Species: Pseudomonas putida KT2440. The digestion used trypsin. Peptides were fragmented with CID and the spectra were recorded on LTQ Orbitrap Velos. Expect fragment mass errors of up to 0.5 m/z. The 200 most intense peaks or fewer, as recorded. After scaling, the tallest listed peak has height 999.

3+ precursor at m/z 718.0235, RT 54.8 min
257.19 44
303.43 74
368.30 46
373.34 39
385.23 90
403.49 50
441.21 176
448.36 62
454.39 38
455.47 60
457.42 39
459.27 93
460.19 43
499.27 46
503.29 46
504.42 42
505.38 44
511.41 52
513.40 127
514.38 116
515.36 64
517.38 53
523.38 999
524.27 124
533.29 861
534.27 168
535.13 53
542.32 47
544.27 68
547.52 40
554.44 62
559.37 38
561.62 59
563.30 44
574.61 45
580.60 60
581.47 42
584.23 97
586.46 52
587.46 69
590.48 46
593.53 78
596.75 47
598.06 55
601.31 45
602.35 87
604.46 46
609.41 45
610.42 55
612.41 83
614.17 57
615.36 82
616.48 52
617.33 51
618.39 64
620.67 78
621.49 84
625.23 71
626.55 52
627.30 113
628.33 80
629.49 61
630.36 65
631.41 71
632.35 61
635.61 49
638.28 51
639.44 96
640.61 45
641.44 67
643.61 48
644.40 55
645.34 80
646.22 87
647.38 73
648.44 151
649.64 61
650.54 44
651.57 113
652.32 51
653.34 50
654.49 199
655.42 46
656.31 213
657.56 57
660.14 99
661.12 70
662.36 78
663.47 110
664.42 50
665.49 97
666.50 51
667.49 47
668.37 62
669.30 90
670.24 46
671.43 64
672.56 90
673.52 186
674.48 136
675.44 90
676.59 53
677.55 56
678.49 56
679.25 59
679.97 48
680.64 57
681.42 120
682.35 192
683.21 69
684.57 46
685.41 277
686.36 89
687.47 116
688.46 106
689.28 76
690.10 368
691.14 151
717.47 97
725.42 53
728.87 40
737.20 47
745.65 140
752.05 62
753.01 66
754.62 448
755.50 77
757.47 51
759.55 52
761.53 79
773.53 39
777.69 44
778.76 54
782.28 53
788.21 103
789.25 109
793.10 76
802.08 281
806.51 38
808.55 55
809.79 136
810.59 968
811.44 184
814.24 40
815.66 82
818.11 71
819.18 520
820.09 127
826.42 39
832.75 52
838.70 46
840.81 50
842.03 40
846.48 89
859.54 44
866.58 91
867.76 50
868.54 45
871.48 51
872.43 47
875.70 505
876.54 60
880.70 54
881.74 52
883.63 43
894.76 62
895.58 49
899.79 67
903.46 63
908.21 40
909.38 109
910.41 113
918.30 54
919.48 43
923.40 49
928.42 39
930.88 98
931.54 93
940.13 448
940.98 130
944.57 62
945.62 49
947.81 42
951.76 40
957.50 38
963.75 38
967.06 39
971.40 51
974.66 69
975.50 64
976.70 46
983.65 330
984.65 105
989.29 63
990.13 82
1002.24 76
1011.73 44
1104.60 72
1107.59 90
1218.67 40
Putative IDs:
  WSELEEAFDKRLN[+0.9840]SAISR [fairly high]
PTMs: deamidation on N13
Cleavages seen: 10 of 17
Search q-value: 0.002
Protein: Polyhydroxyalkanoate granule-associated protein GA2 (PP_5007, Q88D21)
Position in protein: 88-105
Taxon: Pseudomonas putida
Order not fixed by the main ion series: F8-D9, K10-L12, S14-R18
Fragment ions: b3-H2O+ 385.23, y9++ 523.38, y5+ 533.29, y5+ M+1 534.27, y15+++ 584.23, b5-H2O+ or y16+++ 627.30, b5+ 645.34, y6+ 648.44, y11++ 654.49, y17+++ 656.31, b11-H2O++ 687.47, y12++ 690.10, y13++ 754.62, b13++ 810.59, y14++ 819.18, y15++ 875.70, y16++ 940.13, y17++ 983.65, b9+ 1107.59